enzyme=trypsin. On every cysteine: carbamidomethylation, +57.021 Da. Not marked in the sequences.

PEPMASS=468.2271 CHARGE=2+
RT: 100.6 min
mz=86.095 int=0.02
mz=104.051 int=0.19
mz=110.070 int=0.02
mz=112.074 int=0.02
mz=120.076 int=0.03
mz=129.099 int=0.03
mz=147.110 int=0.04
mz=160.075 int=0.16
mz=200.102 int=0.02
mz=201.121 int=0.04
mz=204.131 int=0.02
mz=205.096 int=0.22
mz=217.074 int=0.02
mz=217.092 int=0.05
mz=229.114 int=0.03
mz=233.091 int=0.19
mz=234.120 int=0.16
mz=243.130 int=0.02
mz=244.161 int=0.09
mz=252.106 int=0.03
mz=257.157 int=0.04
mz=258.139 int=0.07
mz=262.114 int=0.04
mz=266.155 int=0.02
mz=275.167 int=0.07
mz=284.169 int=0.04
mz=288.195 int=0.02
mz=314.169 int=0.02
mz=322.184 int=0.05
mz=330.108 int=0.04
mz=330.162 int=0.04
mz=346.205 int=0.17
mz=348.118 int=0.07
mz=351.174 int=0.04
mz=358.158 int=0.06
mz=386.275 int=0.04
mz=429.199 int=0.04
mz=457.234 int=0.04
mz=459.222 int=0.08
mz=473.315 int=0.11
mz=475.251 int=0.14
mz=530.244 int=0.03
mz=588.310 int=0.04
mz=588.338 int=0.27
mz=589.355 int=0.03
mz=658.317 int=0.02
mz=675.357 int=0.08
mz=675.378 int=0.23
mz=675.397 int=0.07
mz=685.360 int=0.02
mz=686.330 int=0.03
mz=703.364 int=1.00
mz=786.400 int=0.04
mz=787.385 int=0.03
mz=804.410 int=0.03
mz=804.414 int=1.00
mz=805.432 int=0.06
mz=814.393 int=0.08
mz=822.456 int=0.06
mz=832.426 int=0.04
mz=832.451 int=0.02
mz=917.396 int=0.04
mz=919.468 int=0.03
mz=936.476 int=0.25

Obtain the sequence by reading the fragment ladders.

With a charge of 2+, the precursor at m/z 468.2271 amounts to 934.440 Da as a neutral molecule.

Starting from water plus a proton (19.018), the y series reads from the C-terminus:
y1 147.110: +128.092 = K
y2 275.167: +128.057 = Q
y3 346.205: +71.038 = A
y4 475.251: +129.046 = E
y5 588.338: +113.087 = L/I
y6 703.364: +115.026 = D
y7 804.410: +101.046 = T
Subtract the last y ion from the whole peptide (MH+): 131.04 = M

Start at 1.007 (a proton) and follow the b series from the N-terminus:
b2 233.091: +232.084 = a gap that could be M + T
b3 348.118: +115.027 = D

Calculated mass 934.443 Da; matched peptide MTDLEAQK. Note that the steps do not separate L from I.

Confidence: almost certain
Fragment matches: 86.095 is imm L/I, 104.051 is imm M, 147.110 is y1, 205.096 is a2, 233.091 is b2, 257.157 is y2-H2O, 258.139 is y2-NH3, 275.167 is y2, 314.169 is int(LEA), 330.108 is b3-H2O, 330.162 is int(TDL), 346.205 is y3, 348.118 is b3, 358.158 is int(DLE), 429.199 is int(DLEA), 457.234 is y4-H2O, 459.222 is precursor-H2O 2+, 475.251 is y4, 588.338 is y5, 685.360 is y6-H2O, 686.330 is y6-NH3, 703.364 is y6, 786.400 is y7-H2O, 787.385 is y7-NH3, 804.410 is y7